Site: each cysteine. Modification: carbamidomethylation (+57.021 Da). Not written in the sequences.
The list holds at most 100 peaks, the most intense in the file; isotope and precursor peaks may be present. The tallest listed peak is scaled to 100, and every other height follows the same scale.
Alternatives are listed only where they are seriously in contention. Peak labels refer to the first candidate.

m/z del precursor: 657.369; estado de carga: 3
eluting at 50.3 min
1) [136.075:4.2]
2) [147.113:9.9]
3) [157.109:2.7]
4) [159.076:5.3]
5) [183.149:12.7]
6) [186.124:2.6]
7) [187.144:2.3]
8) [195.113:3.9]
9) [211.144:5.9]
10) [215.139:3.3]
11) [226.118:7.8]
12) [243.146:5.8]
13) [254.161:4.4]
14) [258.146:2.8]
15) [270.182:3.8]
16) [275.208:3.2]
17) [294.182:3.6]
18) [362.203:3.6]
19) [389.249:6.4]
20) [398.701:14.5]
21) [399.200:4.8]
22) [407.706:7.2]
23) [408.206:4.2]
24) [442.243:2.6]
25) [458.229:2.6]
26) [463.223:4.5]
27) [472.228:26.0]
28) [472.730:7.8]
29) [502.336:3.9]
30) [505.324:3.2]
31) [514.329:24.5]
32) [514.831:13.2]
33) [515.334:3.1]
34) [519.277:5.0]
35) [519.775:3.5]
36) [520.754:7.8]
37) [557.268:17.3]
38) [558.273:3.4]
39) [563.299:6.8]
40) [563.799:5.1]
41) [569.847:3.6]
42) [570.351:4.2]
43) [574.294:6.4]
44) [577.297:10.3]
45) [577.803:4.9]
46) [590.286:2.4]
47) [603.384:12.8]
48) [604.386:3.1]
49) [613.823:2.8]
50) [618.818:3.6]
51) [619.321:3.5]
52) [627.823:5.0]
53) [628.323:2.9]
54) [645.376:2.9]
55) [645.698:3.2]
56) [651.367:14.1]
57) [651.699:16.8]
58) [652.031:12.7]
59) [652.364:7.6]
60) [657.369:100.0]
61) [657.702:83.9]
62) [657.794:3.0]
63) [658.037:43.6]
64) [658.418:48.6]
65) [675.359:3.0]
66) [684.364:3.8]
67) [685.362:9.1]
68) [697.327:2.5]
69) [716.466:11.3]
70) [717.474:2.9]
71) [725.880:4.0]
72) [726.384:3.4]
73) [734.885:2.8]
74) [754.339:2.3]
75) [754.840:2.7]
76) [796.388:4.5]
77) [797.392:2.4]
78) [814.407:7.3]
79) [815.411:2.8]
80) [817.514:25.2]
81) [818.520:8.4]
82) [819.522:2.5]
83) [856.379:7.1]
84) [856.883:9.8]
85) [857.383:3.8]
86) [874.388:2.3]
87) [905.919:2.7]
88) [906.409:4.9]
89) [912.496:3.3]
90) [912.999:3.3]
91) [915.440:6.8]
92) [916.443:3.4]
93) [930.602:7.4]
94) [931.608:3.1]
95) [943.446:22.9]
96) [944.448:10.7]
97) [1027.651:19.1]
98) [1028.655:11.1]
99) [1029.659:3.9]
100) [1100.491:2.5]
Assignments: 147.113 [y1]; 275.208 [y2]; 389.249 [y3]; 502.336 [y4]; 603.384 [y5]; 716.466 [y6]; 817.514 [y7]; 930.602 [y8]; 1027.651 [y9]; 514.329 [y9^2+]; 254.161 [b2]; 442.243 [b4]; 557.268 [b5]; 685.362 [b6]; 814.407 [b7]; 407.706 [b7^2+]; 943.446 [b8]; 472.228 [b8^2+]; 520.754 [b9^2+]; 577.297 [b10^2+]; 627.823 [b11^2+]; 684.364 [b12^2+]; 734.885 [b13^2+]; 912.496 [b16^2+]; 505.324 [y9-H2O^2+]; 569.847 [y10-H2O^2+]; 796.388 [b7-H2O]; 398.701 [b7-H2O^2+]; 463.223 [b8-H2O^2+]; 618.818 [b11-H2O^2+]; 675.359 [b12-H2O^2+]; 725.880 [b13-H2O^2+]; 651.367 [precursor-H2O^3+]; 657.369 [precursor^3+]; 183.149 [PL-CO internal]; 187.144 [LT-CO internal]; 211.144 [PL internal]; 215.139 [LT internal]; 243.146 [NK internal]; 258.146 [KE internal]; 399.200 [b7-H2O^2+ iso1]; 408.206 [b7^2+ iso1]; 472.730 [b8^2+ iso1]; 514.831 [y9^2+ iso1]; 515.334 [y9^2+ iso2]; 558.273 [b5 iso1]; 570.351 [y10-H2O^2+ iso1]; 577.803 [b10^2+ iso1]; 604.386 [y5 iso1]; 619.321 [b11-H2O^2+ iso1]; 628.323 [b11^2+ iso1]; 651.699 [precursor-H2O^3+ iso1]; 652.031 [precursor-H2O^3+ iso2]; 652.364 [precursor-H2O^3+ iso3]; 657.702 [precursor^3+ iso1]; 658.037 [precursor^3+ iso2]; 717.474 [y6 iso1]; 726.384 [b13-H2O^2+ iso1]; 797.392 [b7-H2O iso1]; 815.411 [b7 iso1]; 818.520 [y7 iso1]; 819.522 [y7 iso2]; 912.999 [b16^2+ iso1]; 931.608 [y8 iso1]; 944.448 [b8 iso1]; 1028.655 [y9 iso1]; 1029.659 [y9 iso2]
Candidates:
  RPTSDKEEPLTLTLNKK [99%]
Modified residues: none
Chemical formula: C85H148N24O29
Calculated mass: 1969.0844 Da
Share of listed intensity explained: 80%
From protein: Calponin-homology (CH) domain-containing protein (NEMVEDRAFT_v1g239614, A7RNL3)
Organism: Nematostella vectensis
Precursor neutral mass: 1969.085 Da
Stretches of unproven order: R1-P2, T3-S4

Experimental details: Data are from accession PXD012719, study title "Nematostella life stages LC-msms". The sample was obtained from Nematostella vectensis. Protein digestion was performed with trypsin. Fragment spectra were generated by HCD and measured on Q Exactive.